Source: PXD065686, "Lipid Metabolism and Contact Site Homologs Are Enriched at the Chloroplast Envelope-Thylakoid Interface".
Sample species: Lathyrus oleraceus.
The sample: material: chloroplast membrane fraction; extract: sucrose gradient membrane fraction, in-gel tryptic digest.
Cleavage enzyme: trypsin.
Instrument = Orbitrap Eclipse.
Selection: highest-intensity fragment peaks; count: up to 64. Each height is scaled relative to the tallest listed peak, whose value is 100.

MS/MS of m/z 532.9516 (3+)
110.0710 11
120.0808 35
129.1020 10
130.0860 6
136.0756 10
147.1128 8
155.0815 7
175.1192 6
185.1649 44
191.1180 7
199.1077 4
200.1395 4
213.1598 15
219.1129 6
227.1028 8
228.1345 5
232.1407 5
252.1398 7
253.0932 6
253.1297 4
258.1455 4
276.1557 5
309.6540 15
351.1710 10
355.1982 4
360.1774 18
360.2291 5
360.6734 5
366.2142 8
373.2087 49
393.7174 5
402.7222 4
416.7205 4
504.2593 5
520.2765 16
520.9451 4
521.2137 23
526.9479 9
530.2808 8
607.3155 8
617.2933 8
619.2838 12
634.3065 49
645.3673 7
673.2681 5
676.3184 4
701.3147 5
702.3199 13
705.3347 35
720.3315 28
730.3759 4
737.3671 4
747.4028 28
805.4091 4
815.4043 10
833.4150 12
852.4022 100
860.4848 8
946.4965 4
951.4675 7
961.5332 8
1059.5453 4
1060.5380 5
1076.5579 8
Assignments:
- 147.1128: y(1)
- 276.1557: y(2)
- 373.2087: y(3)
- 520.2765: y(4)
- 747.4028: y(6)
- 860.4848: y(7)
- 961.5332: y(8)
- 1076.5579: y(9)
- 607.3155: y(10) 2+
- 737.3671: b(7)
- 129.1020: y(1)-H2O
- 130.0860: y(1)-NH3
- 258.1455: y(2)-H2O
- 355.1982: y(3)-H2O
- 617.2933: y(5)-NH3
- 730.3759: y(6)-NH3
- 253.1297: b(3)-H2O
- 366.2142: b(4)-H2O
- 504.2593: b(5)-NH3
- 252.1398: b(5)-H2O 2+
- 619.2838: b(6)-NH3
- 309.6540: b(6)-H2O 2+
- 720.3315: b(7)-NH3
- 360.1774: b(7)-H2O 2+
- 360.6734: b(7)-NH3 2+
- 833.4150: b(8)-NH3
- 416.7205: b(8)-H2O 2+
- 946.4965: b(9)-NH3
- 1059.5453: b(10)-H2O
- 1060.5380: b(10)-NH3
- 530.2808: b(10)-H2O 2+
- 526.9479: precursor-H2O 3+
- 199.1077: int PE-CO
- 200.1395: int LN-CO
- 227.1028: int PE
- 228.1345: int LN
- 253.0932: int HD
- 110.0710: immonium H
- 120.0808: immonium F
Possible peptides:
1) QAAIHDTILNFPEK | 99%
Mods: none
Elemental formula: C72H113N19O22
Precursor error: +1.4 ppm
Intensity explained: 51%
Bond coverage: 9 of 13
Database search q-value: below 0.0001
Source protein: ABC transporter B member 25 (KIW84_021583, A0A9D4Y885)
Residues: 594-607
Protein's organism: Pisum sativum
Neutral mass: 1595.833 Da
Residues whose order the peaks leave open: Q1-I4, L9-N10
Probable co-eluting peptide: LVFAIC[+57.0215]EGR [z=2] - y(1) 175.1192, b(2) 213.1598, y(2) 232.1407, b(3) 360.2291, y(4) 521.2137, y(6) 705.3347, y(7) 852.4022, y(8) 951.4675